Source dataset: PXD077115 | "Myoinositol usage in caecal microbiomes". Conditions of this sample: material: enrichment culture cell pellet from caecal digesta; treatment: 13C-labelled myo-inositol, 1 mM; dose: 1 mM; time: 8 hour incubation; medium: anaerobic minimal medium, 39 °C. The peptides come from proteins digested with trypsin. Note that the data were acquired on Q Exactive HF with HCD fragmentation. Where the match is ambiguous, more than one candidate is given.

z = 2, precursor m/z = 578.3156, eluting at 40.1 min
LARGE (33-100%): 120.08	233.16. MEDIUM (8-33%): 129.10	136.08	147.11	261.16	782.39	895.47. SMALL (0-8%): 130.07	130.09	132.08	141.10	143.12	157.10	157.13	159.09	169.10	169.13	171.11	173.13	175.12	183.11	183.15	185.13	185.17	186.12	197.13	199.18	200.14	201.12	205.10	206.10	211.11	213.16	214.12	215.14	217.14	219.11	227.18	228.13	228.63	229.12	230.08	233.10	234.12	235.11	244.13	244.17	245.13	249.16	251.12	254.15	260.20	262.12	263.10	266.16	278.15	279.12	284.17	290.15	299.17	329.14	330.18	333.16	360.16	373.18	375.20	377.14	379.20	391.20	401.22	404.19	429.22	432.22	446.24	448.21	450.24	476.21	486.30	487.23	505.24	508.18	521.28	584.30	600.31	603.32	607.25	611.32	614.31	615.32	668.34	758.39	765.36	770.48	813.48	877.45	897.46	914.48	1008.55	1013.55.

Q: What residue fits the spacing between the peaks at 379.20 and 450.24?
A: The peaks are 71.04 apart, matching alanine (A) with residue mass 71.04.

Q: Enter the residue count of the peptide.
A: Peptide length = 10 residues.

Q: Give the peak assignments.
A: 120.08 = immonium F, 233.16 = a2, 261.16 = b2, 895.47 = y8, 129.10 = y1-H2O, 147.11 = y1, 782.39 = y7, 379.20 = y3, 668.34 = y6, 521.28 = y5, 278.15 = y2, 228.13 = int. LN, 450.24 = y4, 199.18 = int. LL-CO, 130.09 = y1-NH3, 262.12 = int. NF, 333.16 = int. NFA, 375.20 = int. LNF, 404.19 = int. NFAA, 227.18 = int. LL, 234.12 = int. NF-CO, 765.36 = y7-NH3, 1008.55 = y9, 432.22 = y4-H2O, 200.14 = int. LN-CO, 446.24 = int. LNFA, 205.10 = int. TM-CO, 391.20 = int. FAAT, 219.11 = int. FA, 233.10 = int. TM, 290.15 = int. FAA, 244.13 = int. AAT

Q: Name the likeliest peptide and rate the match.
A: FLLNFAATMK (99%)